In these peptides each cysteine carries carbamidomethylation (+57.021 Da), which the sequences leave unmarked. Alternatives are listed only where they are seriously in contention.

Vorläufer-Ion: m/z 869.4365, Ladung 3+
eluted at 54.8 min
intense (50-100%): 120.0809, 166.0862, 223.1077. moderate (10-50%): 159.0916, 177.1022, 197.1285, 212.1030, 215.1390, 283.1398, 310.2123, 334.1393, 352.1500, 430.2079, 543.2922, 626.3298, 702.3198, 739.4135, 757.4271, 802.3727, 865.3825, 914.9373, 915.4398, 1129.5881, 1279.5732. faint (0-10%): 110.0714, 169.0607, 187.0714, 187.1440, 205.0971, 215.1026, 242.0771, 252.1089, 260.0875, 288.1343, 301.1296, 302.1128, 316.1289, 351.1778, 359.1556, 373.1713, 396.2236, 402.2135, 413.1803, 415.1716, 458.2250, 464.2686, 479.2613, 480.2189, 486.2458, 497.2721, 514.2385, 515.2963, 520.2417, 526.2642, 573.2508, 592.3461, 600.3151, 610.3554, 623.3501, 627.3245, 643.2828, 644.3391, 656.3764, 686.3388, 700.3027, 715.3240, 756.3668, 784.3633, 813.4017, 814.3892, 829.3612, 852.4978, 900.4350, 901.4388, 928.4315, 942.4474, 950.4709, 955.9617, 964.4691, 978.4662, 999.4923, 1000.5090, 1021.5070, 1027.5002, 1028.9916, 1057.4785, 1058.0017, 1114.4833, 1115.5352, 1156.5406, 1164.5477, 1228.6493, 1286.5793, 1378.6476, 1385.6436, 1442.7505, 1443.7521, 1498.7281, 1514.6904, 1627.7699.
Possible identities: {"ITIPNAFIGSDVVDWLYHNVEGF": "99%"}
Molecular formula: C123H176N28O35 | Theoretical neutral mass: 2605.2853 Da | Precursor mass error: +0.9 ppm | Bond coverage: 13 of 22 | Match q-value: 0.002 | From protein: Segment polarity protein dishevelled homolog DVL-3 (DVL3, Q92997) | Organism: Homo sapiens | Order not fixed by the main ion series: I1-T2, I3-A6, I8-D11, H18-V20
Marked peaks: y1+ 166.0862, y2+ 223.1077, y3+ 352.1500, y6+ 702.3198, y7+ 865.3825, y8+ 978.4662, y9+ 1164.5477, y10+ 1279.5732, y11+ 1378.6476, b2+ 215.1390, b6+ 610.3554, b7+ 757.4271, b11+ 1129.5881, b12+ 1228.6493, b14+ 1442.7505, y2-H2O+ 205.0971, y3-H2O+ 334.1393, b2-H2O+ 197.1285, b3-H2O+ 310.2123, b6-H2O+ 592.3461, b7-H2O+ 739.4135, b8-H2O+ 852.4978, a2+ 187.1440, internal-EG-H2O 169.0607, internal-EG 187.0714, internal-PN 212.1030, internal-DV 215.1026, internal-GSD-H2O 242.0771, internal-HN 252.1089, internal-GSD 260.0875, internal-PNA 283.1398, internal-YH 301.1296, internal-DW 302.1128, internal-HNV 351.1778, internal-GSDV 359.1556, internal-IGSD 373.1713, internal-IPNA 396.2236, internal-YHN 415.1716, internal-PNAF 430.2079, internal-HNVE 480.2189, internal-YHNV 514.2385, internal-PNAFI 543.2922, internal-PNAFIG 600.3151, immonium H 110.0714, immonium F 120.0809, immonium W 159.0916, b14+ iso1 1443.7521

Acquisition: The sample was sourced from Homo sapiens. The sample: strain: HEK293; material: immunoprecipitated FLAG-DVL3 gel band from cells; genotype: FLAG-DVL3 overexpression; extract: in-gel trypsin/chymotrypsin digest, unenriched; method: nanoLC-MS/MS DDA HCD, 65 min gradient. Digestion of the proteins employed trypsin. The spectra were recorded with HCD fragmentation.